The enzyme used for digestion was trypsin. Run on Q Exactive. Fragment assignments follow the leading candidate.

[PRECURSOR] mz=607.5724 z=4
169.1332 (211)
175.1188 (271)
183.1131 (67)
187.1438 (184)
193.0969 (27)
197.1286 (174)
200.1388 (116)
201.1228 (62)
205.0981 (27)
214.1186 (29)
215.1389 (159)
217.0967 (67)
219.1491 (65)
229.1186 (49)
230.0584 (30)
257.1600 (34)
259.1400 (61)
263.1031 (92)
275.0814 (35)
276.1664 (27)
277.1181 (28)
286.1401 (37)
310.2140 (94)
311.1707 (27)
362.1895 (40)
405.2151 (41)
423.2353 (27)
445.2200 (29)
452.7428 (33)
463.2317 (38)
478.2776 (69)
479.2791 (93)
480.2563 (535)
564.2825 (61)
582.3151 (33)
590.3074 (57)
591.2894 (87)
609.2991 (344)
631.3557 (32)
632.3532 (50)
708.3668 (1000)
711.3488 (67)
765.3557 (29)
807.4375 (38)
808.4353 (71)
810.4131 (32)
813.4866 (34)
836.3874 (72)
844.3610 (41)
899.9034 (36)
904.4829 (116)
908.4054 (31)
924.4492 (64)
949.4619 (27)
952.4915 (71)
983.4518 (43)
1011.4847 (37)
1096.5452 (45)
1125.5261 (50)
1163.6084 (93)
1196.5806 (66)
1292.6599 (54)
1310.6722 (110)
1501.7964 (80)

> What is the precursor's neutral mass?
Mass (neutral) 2426.260 Da, computed as (m/z − 1.00728) × 4.

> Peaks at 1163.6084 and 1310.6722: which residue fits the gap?
The spacing of 147.0638 matches phenylalanine (F), whose residue mass is 147.0684.

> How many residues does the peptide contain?
22 residues in total.

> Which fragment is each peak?
175.1188 (y1), 187.1438 (a2), 197.1286 (b2-H2O), 201.1228 (int(VE-CO)), 205.0981 (int(GF)), 214.1186 (int(VN)), 215.1389 (b2), 229.1186 (int(VE)), 259.1400 (y2-NH3), 276.1664 (y2), 277.1181 (int(EF)), 286.1401 (int(VEG)), 310.2140 (b3-H2O), 311.1707 (int(VNP)), 423.2353 (y3), 452.7428 (y8 2+), 463.2317 (y4-NH3), 480.2563 (y4), 591.2894 (y5-H2O), 609.2991 (y5), 708.3668 (y6), 711.3488 (int(PSHLEF)), 807.4375 (y7), 904.4829 (y8), 1163.6084 (b11), 1292.6599 (b12-H2O), 1310.6722 (b12)

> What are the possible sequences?
LTLASNPSHLEFVNPVVEGFTR
Certainty: 0.99

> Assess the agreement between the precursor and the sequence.
The mass error is +0.4 ppm, as the calculated m/z is 607.5721.

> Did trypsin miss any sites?
None.

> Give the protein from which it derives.
2-oxoglutarate dehydrogenase E1 component (sucA, A0A0B6AC52), residues 316 to 337.

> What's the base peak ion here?
The identity of the m/z 708.3668 peak is y6: the last 6 residues (VEGFTR), charge 1+.